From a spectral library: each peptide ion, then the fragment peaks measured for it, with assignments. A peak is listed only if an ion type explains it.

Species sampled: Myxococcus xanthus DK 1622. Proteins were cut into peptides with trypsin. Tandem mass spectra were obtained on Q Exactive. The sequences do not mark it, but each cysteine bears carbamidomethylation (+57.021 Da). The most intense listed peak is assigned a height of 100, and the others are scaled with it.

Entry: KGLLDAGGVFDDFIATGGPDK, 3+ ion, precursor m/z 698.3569
147.113 13 y1
157.134 5 internal IA-CO
185.128 5 internal IA
199.181 10 internal LL-CO
212.104 6 internal GGP
213.086 8 internal PD
227.175 7 internal LL
235.107 11 internal FD-CO
244.093 15 internal DAG
263.103 16 internal FD
342.202 14 internal LLD
359.192 14 y3
378.130 26 internal FDD
412.292 7 b4
416.215 15 y4
473.236 35 y5
527.323 8 b5
574.283 40 y6
627.309 8 y7-H2O
645.321 100 y7
655.378 5 b7
712.399 25 b8
758.404 44 y8
811.467 62 b9
905.468 13 y9
958.537 9 b10
1020.495 11 y10
1073.567 6 b11
1135.517 11 y11
1188.590 39 b12
1335.653 17 b13
Posterior probability: 99%

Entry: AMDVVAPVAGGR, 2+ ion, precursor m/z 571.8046
104.053 9 Imm-M
175.090 46 a2
175.119 25 y1
203.085 35 b2
314.172 11 internal DVV
318.112 100 b3
389.188 21 a4
417.179 21 b4
556.320 82 y6
627.357 94 y7
726.426 85 y8
825.493 17 y9
940.520 34 y10
Posterior probability: 99%

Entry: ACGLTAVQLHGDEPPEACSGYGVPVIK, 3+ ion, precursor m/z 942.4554
197.129 16 internal VP
204.080 12 a2
227.104 4 internal EP
232.075 31 b2
260.197 20 y2
289.097 49 b3
299.172 4 internal AVQ
310.213 9 internal PVI
324.155 10 internal EPP
331.144 4 internal CGL
374.186 18 a4
402.179 10 b4
456.318 100 y4
485.216 4 b5-H2O
503.230 5 b5
612.409 13 y6
673.336 3 b7
688.842 4 y13++
737.373 33 y14++
775.472 5 y7
832.488 11 y8
850.401 9 y16-H2O++
919.534 18 y9
1079.554 16 y10
1126.566 5 y21++
1150.588 15 y11
1162.074 5 y22++
1162.572 11 y22++ 13C
1212.598 13 y23++
1213.097 21 y23++ 13C
1297.639 10 y25++
1324.641 4 a13
1352.635 30 b13
1376.693 14 y13
1473.743 27 y14
1774.833 8 y17
1911.881 4 y18
Posterior probability: 99%